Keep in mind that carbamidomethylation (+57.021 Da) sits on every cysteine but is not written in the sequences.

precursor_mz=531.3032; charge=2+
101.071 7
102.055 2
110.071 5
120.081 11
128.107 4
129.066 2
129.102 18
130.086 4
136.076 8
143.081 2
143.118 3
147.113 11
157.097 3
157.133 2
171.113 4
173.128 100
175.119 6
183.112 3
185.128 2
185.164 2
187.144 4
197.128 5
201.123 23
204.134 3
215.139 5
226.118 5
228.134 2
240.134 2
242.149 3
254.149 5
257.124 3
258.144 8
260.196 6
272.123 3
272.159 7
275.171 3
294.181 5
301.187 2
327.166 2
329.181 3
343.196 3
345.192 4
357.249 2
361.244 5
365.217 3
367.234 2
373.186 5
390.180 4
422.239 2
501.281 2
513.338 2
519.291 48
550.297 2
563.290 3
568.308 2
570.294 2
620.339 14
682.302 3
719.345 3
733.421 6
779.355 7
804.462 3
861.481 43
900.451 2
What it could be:
1. TVGAITPGAFK	secure, 99%
Modified residues: none; Formula: C49H80N12O14; Explained intensity: 76%; Bond coverage: 9 of 10; Measured neutral mass: 1060.592 Da; Termini: one end was not made by the enzyme; Stretches of unproven order: T1-V2
Fragment ions: y1 = 147.113, y2 = 294.181, y3 = 365.217, y4 = 422.239, y5 = 519.291, y6 = 620.339, y7 = 733.421, y8 = 804.462, y9 = 861.481, b2 = 201.123, b3 = 258.144, b4 = 329.181, y1-H2O = 129.102, y1-NH3 = 130.086, b2-H2O = 183.112, b3-H2O = 240.134, a2 = 173.128, a4 = 301.187, int(GA-CO) = 101.071, int(GA) = 129.066, int(VG) = 157.097, int(AI-CO) = 157.133, int(AI) = 185.128, int(IT-CO) = 187.144, int(IT-H2O) = 197.128, int(IT) = 215.139, int(PGA) = 226.118, int(VGA) = 228.134, int(GAI) = 242.149, int(TPGA) = 327.166, int(GAIT) = 343.196, int(PGAF) = 373.186, imm F = 120.081

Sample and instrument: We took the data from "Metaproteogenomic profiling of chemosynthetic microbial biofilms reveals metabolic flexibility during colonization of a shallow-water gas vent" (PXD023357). Conditions of this sample: organism: microbial mat metagenome (Epsilon- and Gammaproteobacteria); material: filamentous microbial biofilm; setting: shallow-water marine gas vent, about 3 m depth; extract: total protein, Laemmli buffer and urea, in-gel trypsin digest; method: label-free nanoLC-MS/MS, C18, Q Exactive HF, data-dependent acquisition. The digestion used trypsin.